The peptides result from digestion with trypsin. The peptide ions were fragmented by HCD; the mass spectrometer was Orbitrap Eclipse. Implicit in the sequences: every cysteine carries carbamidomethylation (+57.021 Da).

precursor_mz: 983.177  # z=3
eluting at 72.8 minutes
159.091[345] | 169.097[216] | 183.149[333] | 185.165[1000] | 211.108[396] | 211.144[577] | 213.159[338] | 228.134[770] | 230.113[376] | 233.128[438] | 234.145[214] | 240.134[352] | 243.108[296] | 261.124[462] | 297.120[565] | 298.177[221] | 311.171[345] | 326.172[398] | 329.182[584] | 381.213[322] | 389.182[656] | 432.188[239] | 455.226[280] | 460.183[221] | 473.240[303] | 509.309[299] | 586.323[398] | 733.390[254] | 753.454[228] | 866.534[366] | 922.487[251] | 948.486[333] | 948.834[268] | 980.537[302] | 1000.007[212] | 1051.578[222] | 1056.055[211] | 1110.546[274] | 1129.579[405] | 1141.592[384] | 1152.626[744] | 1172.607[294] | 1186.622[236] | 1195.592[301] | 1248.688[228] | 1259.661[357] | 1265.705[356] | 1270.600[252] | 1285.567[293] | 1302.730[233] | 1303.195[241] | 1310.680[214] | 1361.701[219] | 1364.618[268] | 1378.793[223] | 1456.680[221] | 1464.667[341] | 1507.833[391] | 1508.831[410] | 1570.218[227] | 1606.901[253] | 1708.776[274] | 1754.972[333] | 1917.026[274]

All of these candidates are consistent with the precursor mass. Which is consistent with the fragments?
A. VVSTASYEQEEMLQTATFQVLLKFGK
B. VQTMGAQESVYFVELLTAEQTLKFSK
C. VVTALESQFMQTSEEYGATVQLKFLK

B. Matched b and y ion counts: 1 for A, 13 for B and 0 for C.

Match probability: 0.99
Identified fragments: 234.145 (y_2) | 381.213 (y_3) | 509.309 (y_4) | 980.537 (y_8) | 1051.578 (y_9) | 1152.626 (y_10) | 1265.705 (y_11) | 1378.793 (y_12) | 1507.833 (y_13) | 1606.901 (y_14) | 1917.026 (y_16) | 228.134 (b_2) | 329.182 (b_3) | 1248.688 (y_11-NH3) | 211.108 (b_2-NH3) | 311.171 (b_3-H2O) | 1508.831 (y_13 iso1)